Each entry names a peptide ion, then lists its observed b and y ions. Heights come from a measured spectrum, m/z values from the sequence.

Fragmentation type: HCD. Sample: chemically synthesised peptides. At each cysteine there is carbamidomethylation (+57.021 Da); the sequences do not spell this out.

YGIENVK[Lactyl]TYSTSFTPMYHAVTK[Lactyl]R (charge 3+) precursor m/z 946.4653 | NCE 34
175.119 230 "y1"
221.092 192 "b2"
334.176 84 "b3"
392.227 60 "y6(2+)"
463.219 45 "b4"
473.759 28 "y7(2+)"
476.283 155 "y3"
539.279 27 "y8(2+)"
575.351 242 "y4"
577.262 40 "b5"
587.805 233 "y9(2+)"
614.298 47 "b10(2+)"
638.329 67 "y10(2+)"
646.388 282 "y5"
676.330 76 "b6"
755.380 42 "y12(2+)"
783.447 305 "y6"
849.419 68 "y14(2+)"
876.446 41 "b7"
930.951 84 "y15(2+)"
946.510 391 "y7"
981.475 39 "y16(2+)"
1077.551 77 "y8"
1081.533 116 "y17(2+)"
1096.504 45 "b18(2+)"
1174.604 999 "y9"
1252.610 33 "y20(2+)"
1275.651 259 "y10"
1328.637 39 "b11"
1422.720 128 "y11"
1509.752 136 "y12"
1610.800 84 "y13"
1697.832 78 "y14"

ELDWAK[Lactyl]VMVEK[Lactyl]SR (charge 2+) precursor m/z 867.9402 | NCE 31
175.119 515 "y1"
243.134 767 "b2"
262.151 520 "y2"
358.161 987 "b3"
462.267 266 "y3"
591.310 590 "y4"
615.277 182 "b5"
689.363 103 "y10(2+)"
690.378 535 "y5"
803.419 29 "y12(2+)"
815.393 136 "b6"
821.419 999 "y6"
914.462 116 "b7"
920.487 430 "y7"
1120.603 993 "y8"
1191.640 812 "y9"
1273.613 66 "b10"
1377.719 47 "y10"
1492.746 139 "y11"

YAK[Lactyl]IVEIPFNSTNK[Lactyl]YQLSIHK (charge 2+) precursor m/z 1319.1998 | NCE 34
147.113 85 "y1"
235.108 62 "b2"
284.172 82 "y2"
435.224 999 "b3"
548.308 179 "b4"
597.372 73 "y5"
647.376 81 "b5"
725.430 59 "y6"
776.419 121 "b6"
888.494 140 "y7"
889.503 74 "b7"
1088.610 79 "y8"
1748.897 446 "y14"
1749.906 461 "b14"